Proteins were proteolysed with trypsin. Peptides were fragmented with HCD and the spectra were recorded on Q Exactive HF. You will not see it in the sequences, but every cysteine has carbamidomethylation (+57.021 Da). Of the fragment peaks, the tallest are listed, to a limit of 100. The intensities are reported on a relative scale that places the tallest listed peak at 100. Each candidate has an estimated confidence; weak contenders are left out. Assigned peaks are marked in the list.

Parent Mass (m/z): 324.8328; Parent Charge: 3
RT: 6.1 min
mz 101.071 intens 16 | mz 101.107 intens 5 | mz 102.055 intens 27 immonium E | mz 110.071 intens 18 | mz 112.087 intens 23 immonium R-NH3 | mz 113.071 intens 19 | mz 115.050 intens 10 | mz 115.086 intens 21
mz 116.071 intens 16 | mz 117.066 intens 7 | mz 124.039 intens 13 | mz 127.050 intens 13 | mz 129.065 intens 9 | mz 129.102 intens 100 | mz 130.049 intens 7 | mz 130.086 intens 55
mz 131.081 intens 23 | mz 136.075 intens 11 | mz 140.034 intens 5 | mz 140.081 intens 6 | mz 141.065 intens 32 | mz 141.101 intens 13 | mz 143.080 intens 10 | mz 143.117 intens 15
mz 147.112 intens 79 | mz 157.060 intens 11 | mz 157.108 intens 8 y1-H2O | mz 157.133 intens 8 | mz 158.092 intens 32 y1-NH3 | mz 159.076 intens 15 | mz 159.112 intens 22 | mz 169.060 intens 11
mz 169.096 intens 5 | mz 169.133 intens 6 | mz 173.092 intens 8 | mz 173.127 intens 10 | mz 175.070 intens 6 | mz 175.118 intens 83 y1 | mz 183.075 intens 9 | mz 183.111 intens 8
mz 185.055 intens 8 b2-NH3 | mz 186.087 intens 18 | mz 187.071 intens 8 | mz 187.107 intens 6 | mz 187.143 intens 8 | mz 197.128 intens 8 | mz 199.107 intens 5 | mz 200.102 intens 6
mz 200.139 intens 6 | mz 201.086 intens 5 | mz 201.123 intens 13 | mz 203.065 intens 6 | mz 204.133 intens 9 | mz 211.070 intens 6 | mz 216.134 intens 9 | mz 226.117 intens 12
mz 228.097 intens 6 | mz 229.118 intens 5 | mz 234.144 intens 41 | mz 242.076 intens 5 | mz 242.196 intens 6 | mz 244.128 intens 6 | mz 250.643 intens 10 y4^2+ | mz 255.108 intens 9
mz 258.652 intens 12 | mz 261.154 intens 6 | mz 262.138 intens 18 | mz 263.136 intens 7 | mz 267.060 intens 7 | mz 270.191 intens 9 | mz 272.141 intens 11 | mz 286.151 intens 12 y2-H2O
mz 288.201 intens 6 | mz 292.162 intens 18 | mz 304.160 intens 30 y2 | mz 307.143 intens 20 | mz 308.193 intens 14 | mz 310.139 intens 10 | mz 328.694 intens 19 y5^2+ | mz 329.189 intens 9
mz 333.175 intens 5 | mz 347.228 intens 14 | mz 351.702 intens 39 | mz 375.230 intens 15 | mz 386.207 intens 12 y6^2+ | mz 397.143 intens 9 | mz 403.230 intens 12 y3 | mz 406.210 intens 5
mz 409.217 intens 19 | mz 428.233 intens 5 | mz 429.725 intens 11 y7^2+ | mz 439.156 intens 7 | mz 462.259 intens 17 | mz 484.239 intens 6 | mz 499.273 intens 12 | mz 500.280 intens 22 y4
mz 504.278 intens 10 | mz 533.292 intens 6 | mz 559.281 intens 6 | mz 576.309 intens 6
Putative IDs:
1) NSDRPVER [0.99]
Molecular formula: C38H65N15O15
Calculated monoisotopic mass: 971.4785 Da
Mass error: -1.9 ppm
Measured neutral mass: 971.477 Da